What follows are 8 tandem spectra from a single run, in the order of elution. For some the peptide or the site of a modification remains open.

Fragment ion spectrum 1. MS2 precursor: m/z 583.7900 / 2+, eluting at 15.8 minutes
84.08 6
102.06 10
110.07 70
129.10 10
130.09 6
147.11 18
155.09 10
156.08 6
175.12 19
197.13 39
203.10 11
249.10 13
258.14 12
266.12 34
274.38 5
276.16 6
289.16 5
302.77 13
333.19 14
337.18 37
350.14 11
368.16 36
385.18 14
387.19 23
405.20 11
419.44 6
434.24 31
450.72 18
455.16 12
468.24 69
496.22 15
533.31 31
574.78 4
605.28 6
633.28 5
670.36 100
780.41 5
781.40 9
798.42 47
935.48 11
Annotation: 175.12 y1; 333.19 y3; 434.24 y4; 533.31 y5; 670.36 y6; 798.42 y7; 935.48 y8; 468.24 y8++; 368.16 b3; 496.22 b4; 633.28 b5; 780.41 y7-H2O; 781.40 y7-NH3; 350.14 b3-H2O; 203.10 a2; 605.28 a5; 258.14 int(VTG); 266.12 int(HQ); 102.06 immonium E; 110.07 immonium H
Rank 1: TEHQHVTGTR selected as M+1 (high)
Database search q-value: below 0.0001
Protein's organism: Drosophila melanogaster
Order taken from the database: T1-E2, G8-T9

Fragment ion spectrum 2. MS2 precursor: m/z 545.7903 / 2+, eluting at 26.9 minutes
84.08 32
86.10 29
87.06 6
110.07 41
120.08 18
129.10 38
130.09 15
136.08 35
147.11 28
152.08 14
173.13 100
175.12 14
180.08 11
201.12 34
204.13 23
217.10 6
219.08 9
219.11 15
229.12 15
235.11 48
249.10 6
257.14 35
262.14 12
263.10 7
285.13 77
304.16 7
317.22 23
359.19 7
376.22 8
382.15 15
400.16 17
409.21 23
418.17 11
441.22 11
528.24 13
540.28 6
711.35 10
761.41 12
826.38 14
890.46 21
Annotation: 147.11 y1; 376.22 y3; 761.41 y7; 890.46 y8; 201.12 b2; 129.10 y1-H2O; 130.09 y1-NH3; 359.19 y3-NH3; 173.13 a2; 84.08 immonium K-NH3; 86.10 immonium L/I; 87.06 immonium N
Rank 1: SIEANTVQTK (medium)

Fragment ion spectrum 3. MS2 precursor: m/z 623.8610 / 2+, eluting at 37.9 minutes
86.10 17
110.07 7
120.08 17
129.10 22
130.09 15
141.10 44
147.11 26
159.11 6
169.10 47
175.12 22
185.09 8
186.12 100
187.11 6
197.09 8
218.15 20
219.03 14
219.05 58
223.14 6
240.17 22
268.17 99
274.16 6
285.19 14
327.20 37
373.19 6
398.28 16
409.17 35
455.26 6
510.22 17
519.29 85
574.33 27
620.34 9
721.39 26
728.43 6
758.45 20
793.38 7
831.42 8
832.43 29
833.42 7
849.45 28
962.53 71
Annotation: 147.11 y1; 218.15 y2; 519.29 y5; 620.34 y6; 721.39 y7; 849.45 y8; 962.53 y9; 574.33 y10++; 285.19 b2; 398.28 b3; 728.43 b6; 129.10 y1-H2O; 130.09 y1-NH3; 832.43 y8-NH3; 268.17 b2-NH3; 373.19 int(PGFA); 86.10 immonium L/I; 120.08 immonium F
Rank 1: VK[+57.0215]IQTTPGFAK (medium)

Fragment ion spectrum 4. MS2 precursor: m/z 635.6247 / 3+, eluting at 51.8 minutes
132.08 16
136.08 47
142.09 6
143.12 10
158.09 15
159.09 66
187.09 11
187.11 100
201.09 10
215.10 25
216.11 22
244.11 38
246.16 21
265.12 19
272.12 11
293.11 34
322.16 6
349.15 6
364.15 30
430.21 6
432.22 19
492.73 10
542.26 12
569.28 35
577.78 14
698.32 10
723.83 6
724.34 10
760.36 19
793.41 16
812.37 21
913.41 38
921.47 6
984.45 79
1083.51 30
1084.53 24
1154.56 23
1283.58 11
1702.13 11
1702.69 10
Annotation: 246.16 y2; 432.22 y4; 569.28 y5; 698.32 y6; 812.37 y7; 913.41 y8; 984.45 y9; 492.73 y9++; 1083.51 y10; 542.26 y10++; 1154.56 y11; 577.78 y11++; 723.83 y13++; 215.10 b2; 272.12 b3; 158.09 y1-NH3; 187.11 a2; 201.09 int(EA); 216.11 int(GW-CO); 244.11 int(GW); 265.12 int(YE-CO); 293.11 int(YE); 364.15 int(YEA); 136.08 immonium Y; 159.09 immonium W
Rank 1: DVGWYEAVATNEHGEAR selected as M+1 (high)
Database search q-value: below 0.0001
Protein's organism: Drosophila melanogaster
Order taken from the database: D1-V2, Y5-E6, G14-E15, A16-R17

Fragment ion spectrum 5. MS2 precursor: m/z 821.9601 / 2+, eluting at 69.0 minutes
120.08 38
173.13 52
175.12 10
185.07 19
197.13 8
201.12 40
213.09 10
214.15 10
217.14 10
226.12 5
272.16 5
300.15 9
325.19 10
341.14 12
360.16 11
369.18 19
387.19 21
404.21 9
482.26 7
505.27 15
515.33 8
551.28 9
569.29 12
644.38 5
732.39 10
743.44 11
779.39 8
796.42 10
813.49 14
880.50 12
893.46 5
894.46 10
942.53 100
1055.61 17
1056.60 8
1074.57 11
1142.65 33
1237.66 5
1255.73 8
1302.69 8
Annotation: 404.21 y4; 505.27 y5; 732.39 y7; 942.53 y9; 1055.61 y10; 1142.65 y11; 1255.73 y12; 201.12 b2; 272.16 b3; 387.19 b4; 369.18 b4-H2O; 482.26 b5-H2O; 569.29 b6-H2O; 173.13 a2; 300.15 int(IAD); 325.19 int(PLN)
Rank 1: SIADLSLPLNLTGEAK selected as M+1 (high)
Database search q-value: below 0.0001
Protein's organism: Drosophila melanogaster
Order taken from the database: S1-I2, P8-L9, N10-L11, G13-K16

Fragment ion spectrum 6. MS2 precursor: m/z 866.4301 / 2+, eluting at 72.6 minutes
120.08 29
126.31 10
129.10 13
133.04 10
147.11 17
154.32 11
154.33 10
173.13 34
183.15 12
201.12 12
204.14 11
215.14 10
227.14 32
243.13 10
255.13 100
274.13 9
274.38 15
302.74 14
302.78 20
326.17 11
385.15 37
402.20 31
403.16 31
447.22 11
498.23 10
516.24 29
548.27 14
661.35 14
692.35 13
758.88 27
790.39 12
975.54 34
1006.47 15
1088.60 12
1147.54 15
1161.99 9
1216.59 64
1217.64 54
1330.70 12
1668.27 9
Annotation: 147.11 y1; 204.14 y2; 447.22 y5; 548.27 y6; 661.35 y7; 790.39 y8; 1006.47 y10; 1216.59 y12; 255.13 b2; 402.20 b3; 516.24 b4; 129.10 y1-H2O; 498.23 b4-H2O; 227.14 a2; 215.14 int(LT); 243.13 int(EL); 120.08 immonium F
Rank 1: [+26.0157]-LDFNPLTDELTGADGK (fairly high)
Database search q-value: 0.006
Protein's organism: Drosophila melanogaster
Order taken from the database: L1-D2, P5-L6, T7-D8, G12-D14

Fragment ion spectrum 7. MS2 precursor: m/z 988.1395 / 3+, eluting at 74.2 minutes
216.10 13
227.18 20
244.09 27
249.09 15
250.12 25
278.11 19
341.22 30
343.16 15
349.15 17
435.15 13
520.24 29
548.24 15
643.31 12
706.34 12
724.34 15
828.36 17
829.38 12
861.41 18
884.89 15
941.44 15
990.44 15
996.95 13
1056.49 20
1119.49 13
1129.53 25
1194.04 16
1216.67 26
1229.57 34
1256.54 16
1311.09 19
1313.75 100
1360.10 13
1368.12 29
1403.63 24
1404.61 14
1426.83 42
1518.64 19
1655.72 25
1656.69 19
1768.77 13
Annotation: 724.34 y6; 861.41 y7; 990.44 y8; 1119.49 y9; 1256.54 y10; 1403.63 y11; 1518.64 y12; 1655.72 y13; 828.36 y13++; 1768.77 y14; 884.89 y14++; 941.44 y15++; 1129.53 y18++; 1194.04 y19++; 1229.57 y20++; 1311.09 y21++; 1368.12 y22++; 227.18 b2; 341.22 b3; 706.34 y6-H2O; 996.95 y16-NH3++; 250.12 int(NY-CO); 278.11 int(NY); 349.15 int(NYA)
Rank 1: LINYAEFTQLLHDFHEEHAMEAFR selected as M+1 (high)
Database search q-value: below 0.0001
Order taken from the database: F7-Q9, A19-R24

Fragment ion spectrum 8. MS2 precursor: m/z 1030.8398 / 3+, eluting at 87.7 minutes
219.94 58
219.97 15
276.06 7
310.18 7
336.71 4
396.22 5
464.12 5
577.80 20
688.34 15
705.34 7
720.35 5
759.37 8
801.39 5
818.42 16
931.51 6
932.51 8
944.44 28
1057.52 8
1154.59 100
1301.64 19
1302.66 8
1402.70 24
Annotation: 310.18 y2; 688.34 y6; 759.37 y7; 944.44 y9; 1154.59 y11; 577.80 y11++; 1402.70 y13; 705.34 b6; 818.42 b7; 931.51 b8; 801.39 b7-NH3; 276.06 int(C[+57.0215]D); 396.22 int(PLGQ)
Rank 1: VIC[+57.0215]FGQLLGM[+15.9949]C[+57.0215]DYITFPLGQAGYSAYK selected as M+2 (fairly high)
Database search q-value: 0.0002
Protein's organism: Drosophila melanogaster
Order taken from the database: V1-Q6, G9-I14, T15-F16, P17-L18, G19-Q20, G22-A25, Y26-K27

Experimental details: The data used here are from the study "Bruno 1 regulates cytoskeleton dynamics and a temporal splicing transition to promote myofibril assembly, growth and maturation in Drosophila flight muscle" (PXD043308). Derived from Drosophila melanogaster. Experimental condition: material: flight muscle. Enzyme: trypsin. Instrument: Q Exactive HF (fragmentation by HCD).